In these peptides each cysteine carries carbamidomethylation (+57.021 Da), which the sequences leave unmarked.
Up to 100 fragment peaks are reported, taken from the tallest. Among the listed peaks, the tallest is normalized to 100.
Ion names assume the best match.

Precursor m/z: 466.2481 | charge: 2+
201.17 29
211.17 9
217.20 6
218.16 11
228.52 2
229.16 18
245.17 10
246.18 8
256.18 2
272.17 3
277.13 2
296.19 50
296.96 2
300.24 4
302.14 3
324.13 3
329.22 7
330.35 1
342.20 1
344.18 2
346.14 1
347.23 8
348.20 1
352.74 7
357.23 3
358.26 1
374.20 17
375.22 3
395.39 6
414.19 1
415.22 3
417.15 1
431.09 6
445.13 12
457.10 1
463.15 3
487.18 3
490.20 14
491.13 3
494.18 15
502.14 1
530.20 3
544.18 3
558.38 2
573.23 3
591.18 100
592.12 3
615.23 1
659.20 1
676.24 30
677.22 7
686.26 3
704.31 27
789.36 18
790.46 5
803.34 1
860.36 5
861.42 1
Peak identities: 246.18: y2, 375.22: y3, 490.20: y4, 676.24: y5, 789.36: y6, 860.36: y7, 256.18: b3, 686.26: b6, 229.16: y2-NH3, 357.23: y3-H2O, 491.13: y4 M+1, 677.22: y5 M+1, 790.46: y6 M+1, 861.42: y7 M+1
Proposed sequence: AALWDEVK
Confidence in the match: 99%
Alternative assignments: n/a
Modifications: none | Calculated mass: 930.4811 Da | Share of listed intensity explained: 24% | Source protein: Phosphate import ATP-binding protein PstB 2 (pstB2, P46341) | Precursor neutral mass: 930.482 Da | Residues the ladder does not order: V7-K8

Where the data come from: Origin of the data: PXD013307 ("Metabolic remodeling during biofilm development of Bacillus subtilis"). This sample is of Bacillus subtilis subsp. subtilis NCIB 3610 = ATCC 6051 = DSM 10 origin. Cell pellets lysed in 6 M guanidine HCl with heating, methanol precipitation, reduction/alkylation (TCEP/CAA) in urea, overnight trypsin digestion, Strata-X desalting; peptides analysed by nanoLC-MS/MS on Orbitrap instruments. Sample conditions: strain: NCIB 3610; material: pellicle biofilm cells; time: 32 h. Digestion enzyme: trypsin. Fragmented using HCD. Expect fragment mass errors of up to 0.5 m/z.